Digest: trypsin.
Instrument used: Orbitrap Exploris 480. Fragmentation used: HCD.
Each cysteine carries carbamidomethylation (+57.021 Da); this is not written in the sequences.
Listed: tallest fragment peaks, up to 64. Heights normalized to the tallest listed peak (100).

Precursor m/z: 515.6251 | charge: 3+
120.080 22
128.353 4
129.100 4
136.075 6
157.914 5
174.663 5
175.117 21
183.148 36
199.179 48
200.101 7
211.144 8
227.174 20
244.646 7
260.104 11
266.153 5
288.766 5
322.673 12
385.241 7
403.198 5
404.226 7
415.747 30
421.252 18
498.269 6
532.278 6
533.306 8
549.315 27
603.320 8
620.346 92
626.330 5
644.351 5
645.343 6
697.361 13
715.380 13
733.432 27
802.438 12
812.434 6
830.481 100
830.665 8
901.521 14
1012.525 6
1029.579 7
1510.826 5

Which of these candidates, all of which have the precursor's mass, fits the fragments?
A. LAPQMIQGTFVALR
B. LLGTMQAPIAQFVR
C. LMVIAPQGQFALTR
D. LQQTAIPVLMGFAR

Result: B, LLGTMQAPIAQFVR.

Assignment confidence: 0.99
Peak assignments: y7 (830.481), y5 (620.346), a2 (199.179), internal-PI-CO (183.148), y7^2 (415.747), y4 (549.315), y6 (733.432), imm. F (120.080), y1 (175.117), b2 (227.174), y3 (421.252), y8 (901.521), b7 (715.380), b7-H2O (697.361), internal-MQ (260.104), y5-NH3 (603.320), internal-PI (211.144), y3-NH3 (404.226), y9 (1029.579), b4 (385.241), internal-QA (200.101), y4-NH3 (532.278), b8 (812.434), b5-H2O (498.269), internal-LGTM (403.198), b6-H2O (626.330), b6 (644.351)